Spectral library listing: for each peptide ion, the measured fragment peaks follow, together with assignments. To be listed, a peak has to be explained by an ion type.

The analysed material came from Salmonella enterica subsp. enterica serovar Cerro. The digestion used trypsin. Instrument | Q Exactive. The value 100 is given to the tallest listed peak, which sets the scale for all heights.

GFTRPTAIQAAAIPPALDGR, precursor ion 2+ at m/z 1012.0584
<pre>
175.119/10 "y1"
232.140/100 "y2"
347.168/6 "y3"
379.233/4 "internal AIPP"
462.245/18 "b4"
494.261/6 "internal PPALD"
628.338/2 "y6"
708.365/21 "y7-NH3"
725.393/39 "y7"
909.509/4 "y9"
1003.056/6 "p-H2O^2+"
1003.566/9 "p-H2O^2+ M+1"
1051.595/4 "y11"
1179.641/4 "y12"
1180.645/5 "y12 M+1"
1185.635/7 "b12"
1270.727/22 "a13"
1298.725/25 "b13"
1561.869/17 "y16"
1562.871/21 "y16 M+1"
1791.975/39 "b18"
1792.975/48 "b18 M+1"
</pre>
Estimated confidence: 99%

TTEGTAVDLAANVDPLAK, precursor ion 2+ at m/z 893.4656
<pre>
129.102/13 "y1-H2O"
130.086/9 "y1-NH3"
147.113/7 "y1"
175.107/7 "a2"
183.149/9 "internal PL-CO"
185.092/19 "b2-H2O"
201.123/8 "y2-NH3"
203.102/10 "b2"
211.144/7 "internal PL"
218.150/16 "y2"
270.108/12 "internal TEG-H2O"
282.181/7 "internal PLA"
288.118/8 "internal TEG"
314.134/10 "b3-H2O"
371.154/7 "b4-H2O"
428.286/100 "y4"
472.203/7 "b5-H2O"
543.238/14 "b6-H2O"
543.315/17 "y5"
756.421/13 "y7"
827.461/29 "y8"
898.500/24 "y9"
1011.583/12 "y10"
1126.611/40 "y11"
1225.679/24 "y12"
1296.709/12 "y13"
</pre>
Estimated confidence: 99%

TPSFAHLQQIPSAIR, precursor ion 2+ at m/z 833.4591
<pre>
120.081/14 "Imm-F"
171.113/19 "a2"
175.119/36 "y1"
199.108/16 "b2"
209.103/12 "internal AH"
251.151/16 "internal HL"
268.129/21 "b3-H2O"
415.198/14 "b4-H2O"
486.233/14 "b5-H2O"
526.301/13 "y5-NH3"
543.325/100 "y5"
581.837/29 "y10^2+"
613.310/14 "a6"
623.291/18 "b6-H2O"
641.300/15 "b6"
656.410/21 "y6"
690.892/14 "y12^2+"
754.387/19 "b7"
782.929/12 "y14^2+"
784.467/32 "y7"
824.451/16 "p-H2O^2+"
824.950/22 "p-NH3^2+"
895.496/16 "y8-NH3"
912.527/88 "y8"
1010.508/12 "b9"
1025.609/77 "y9"
1123.587/17 "b10"
1162.669/54 "y10"
1233.704/29 "y11"
1467.801/14 "y13"
1468.805/16 "y13 M+1"
</pre>
Estimated confidence: 99%